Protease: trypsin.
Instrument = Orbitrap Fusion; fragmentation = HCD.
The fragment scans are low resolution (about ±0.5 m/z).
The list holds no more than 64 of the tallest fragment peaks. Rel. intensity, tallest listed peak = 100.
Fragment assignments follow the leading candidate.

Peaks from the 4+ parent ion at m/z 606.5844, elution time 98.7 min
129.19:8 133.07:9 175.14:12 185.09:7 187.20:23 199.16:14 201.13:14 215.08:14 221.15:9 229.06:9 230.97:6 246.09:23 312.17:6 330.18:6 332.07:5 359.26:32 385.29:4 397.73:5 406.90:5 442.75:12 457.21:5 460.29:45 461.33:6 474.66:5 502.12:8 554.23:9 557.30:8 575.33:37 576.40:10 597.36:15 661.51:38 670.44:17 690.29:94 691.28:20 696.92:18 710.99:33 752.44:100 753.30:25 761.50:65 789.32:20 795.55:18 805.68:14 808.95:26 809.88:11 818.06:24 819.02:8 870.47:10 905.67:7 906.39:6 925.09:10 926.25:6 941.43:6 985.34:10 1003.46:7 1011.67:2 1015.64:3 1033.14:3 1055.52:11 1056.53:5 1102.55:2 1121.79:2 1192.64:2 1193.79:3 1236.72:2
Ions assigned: no assignments
Proposed sequence: not identified
Observed mass: 2422.308 Da